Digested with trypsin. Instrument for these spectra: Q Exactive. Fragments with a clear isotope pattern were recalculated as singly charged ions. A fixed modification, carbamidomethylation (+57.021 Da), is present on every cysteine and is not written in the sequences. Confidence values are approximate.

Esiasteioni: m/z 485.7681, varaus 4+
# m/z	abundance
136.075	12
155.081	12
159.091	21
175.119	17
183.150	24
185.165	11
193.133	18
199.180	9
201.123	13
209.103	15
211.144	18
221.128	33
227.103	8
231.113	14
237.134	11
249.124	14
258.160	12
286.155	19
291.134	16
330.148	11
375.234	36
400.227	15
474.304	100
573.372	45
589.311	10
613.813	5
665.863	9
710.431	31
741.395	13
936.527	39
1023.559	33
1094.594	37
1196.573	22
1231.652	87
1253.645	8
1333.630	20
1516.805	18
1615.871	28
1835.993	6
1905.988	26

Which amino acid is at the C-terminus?
Arginine, i.e. R.

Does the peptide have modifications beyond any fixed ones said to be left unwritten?
Negative.

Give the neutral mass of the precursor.
1939.043 Da [(m/z − 1.00728) × 4].

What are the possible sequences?
  NPLVWVHASPEHVVVTR	0.99

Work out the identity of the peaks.
175.119 y1+, 375.234 y3+, 474.304 y4+, 573.372 y5+, 710.431 y6+, 936.527 y8+, 1023.559 y9+, 1094.594 y10+, 1231.652 y11+, 665.863 y12++, 1516.805 y13+, 1615.871 y14+, 589.311 b16+++, 258.160 y2-H2O+, 183.150 internal-PL-CO, 201.123 internal-VT, 209.103 internal-HA, 211.144 internal-PL, 227.103 internal-PE, 237.134 internal-VH, 286.155 internal-VW, 159.091 Imm-W

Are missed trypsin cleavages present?
Zero missed sites.

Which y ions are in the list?
y1, y3, y4, y5, y6, y8, y9, y10, y11, y12, y13 and y14.